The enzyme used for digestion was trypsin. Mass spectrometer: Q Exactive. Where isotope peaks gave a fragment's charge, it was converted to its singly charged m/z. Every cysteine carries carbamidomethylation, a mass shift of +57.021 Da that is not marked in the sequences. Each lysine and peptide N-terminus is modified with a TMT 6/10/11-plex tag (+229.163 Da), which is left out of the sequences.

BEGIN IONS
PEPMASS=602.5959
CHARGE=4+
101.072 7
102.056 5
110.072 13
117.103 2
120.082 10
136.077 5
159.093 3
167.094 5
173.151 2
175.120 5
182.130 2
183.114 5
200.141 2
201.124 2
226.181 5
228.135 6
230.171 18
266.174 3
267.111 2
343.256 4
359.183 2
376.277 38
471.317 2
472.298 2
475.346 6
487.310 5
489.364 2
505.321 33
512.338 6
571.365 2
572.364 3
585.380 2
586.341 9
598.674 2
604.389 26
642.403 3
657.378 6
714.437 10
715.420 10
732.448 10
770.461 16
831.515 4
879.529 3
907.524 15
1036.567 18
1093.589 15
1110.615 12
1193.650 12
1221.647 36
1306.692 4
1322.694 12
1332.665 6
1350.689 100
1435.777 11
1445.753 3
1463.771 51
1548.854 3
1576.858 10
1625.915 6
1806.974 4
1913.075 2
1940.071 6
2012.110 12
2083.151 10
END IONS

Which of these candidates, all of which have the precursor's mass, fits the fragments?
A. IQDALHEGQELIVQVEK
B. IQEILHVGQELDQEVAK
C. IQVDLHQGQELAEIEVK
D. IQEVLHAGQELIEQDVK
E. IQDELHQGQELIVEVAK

A, sequence IQDALHEGQELIVQVEK.

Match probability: 99%
Peak labels: 101.07 [Q immonium], 102.06 [E immonium], 110.07 [H immonium], 200.14 [internal VQ-CO], 228.14 [internal VQ], 230.17 [tag ion], 267.11 [internal HE], 343.26 [b1], 376.28 [y1], 471.32 [b2], 487.31 [y2-H2O], 505.32 [y2], 586.34 [b3], 604.39 [y3], 657.38 [b4], 714.44 [y4-H2O], 715.42 [y4-NH3], 732.45 [y4], 770.46 [b5], 831.52 [y5], 879.53 [a6], 907.52 [b6], 1036.57 [b7], 1093.59 [b8], 1193.65 [a9], 1221.65 [b9], 1322.69 [a10], 1350.69 [b10], 1435.78 [a11], 1445.75 [b11-H2O], 1463.77 [b11], 1548.85 [a12], 1576.86 [b12]